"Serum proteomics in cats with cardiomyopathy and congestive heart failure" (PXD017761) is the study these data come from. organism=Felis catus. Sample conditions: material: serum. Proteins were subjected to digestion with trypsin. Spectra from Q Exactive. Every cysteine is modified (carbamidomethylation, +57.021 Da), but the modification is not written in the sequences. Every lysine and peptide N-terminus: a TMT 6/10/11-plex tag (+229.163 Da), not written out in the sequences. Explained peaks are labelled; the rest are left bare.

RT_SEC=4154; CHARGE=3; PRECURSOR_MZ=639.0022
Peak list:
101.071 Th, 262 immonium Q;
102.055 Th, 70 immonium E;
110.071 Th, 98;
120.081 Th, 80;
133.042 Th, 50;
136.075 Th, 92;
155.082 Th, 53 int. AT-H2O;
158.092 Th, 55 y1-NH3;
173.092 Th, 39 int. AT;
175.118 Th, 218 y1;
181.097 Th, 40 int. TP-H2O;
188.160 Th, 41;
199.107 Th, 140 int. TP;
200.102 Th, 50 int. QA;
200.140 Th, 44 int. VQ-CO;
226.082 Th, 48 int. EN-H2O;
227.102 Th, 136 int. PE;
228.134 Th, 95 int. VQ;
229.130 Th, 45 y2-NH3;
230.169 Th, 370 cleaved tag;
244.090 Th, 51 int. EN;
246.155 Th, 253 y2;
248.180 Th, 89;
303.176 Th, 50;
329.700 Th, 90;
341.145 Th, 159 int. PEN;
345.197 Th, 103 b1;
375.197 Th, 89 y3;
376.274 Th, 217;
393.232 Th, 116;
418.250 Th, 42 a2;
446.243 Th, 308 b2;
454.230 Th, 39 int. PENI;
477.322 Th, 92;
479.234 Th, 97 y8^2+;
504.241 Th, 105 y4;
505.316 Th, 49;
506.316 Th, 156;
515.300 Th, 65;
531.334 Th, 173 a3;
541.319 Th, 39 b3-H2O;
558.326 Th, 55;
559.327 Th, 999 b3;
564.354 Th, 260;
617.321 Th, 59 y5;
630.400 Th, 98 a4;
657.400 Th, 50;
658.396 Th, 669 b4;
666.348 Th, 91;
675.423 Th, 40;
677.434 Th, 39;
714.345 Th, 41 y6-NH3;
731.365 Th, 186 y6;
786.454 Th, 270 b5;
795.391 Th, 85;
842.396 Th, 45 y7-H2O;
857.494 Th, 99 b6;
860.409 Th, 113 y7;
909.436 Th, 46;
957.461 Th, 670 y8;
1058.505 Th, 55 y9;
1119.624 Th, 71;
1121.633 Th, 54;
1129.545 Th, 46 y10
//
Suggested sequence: DTLVQATPENIEEAR, probability 99%
Modified residues: only the fixed ones
Formula: C78[13C]4H136N21[15N]O30
Theoretical neutral mass: 1913.9897 Da
Error: -2.6 ppm
Intensity explained: 76%
Bond coverage: 14 of 14
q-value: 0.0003
Source protein: Inter-alpha-trypsin inhibitor heavy chain H3 (ITIH3, A0ABI8ADJ3)
Protein positions: 327-341
Species: Felis catus
Measured neutral mass: 1913.985 Da
Order not fixed by the main ion series: none